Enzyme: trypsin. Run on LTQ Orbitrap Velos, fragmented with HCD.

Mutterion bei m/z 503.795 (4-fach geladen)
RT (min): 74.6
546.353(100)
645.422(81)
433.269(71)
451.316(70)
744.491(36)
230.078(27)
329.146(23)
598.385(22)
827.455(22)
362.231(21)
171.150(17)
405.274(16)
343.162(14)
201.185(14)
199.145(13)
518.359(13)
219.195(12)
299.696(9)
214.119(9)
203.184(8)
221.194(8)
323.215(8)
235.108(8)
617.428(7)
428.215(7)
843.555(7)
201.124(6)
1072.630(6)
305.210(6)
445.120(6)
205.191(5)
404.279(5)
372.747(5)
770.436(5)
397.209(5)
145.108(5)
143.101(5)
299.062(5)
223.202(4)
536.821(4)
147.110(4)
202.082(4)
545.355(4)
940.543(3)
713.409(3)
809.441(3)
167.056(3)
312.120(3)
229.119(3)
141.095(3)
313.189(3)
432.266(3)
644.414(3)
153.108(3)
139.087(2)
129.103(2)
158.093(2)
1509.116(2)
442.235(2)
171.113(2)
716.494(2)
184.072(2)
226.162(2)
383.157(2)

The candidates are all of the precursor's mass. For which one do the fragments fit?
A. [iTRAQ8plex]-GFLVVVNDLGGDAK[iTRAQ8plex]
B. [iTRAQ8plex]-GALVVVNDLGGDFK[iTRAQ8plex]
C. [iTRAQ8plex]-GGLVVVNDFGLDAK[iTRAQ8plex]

Which one? B, [iTRAQ8plex]-GALVVVNDLGGDFK[iTRAQ8plex].

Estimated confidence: confident, 99%
Assigned peaks: {"int. LG": 171.113, "int. VV-CO": 171.150, "int. VV": 199.145, "int. DL-CO": 201.124, "int. ND-CO": 202.082, "int. VN": 214.119, "y1++": 226.162, "int. DL": 229.119, "int. ND": 230.078, "y2++": 299.696, "cleaved tag": 305.210, "int. VVN": 313.189, "int. VND": 329.146, "int. NDL": 343.162, "b1": 362.231, "a2": 405.274, "int. VVND": 428.215, "b2": 433.269, "int. VNDL": 442.235, "y1": 451.316, "a3": 518.359, "b3": 546.353, "y2": 598.385, "a4": 617.428, "b4": 645.422, "y3": 713.409, "a5": 716.494, "b5": 744.491, "y4": 770.436, "y5-H2O": 809.441, "y5": 827.455, "b6": 843.555, "y6": 940.543, "b8": 1072.630}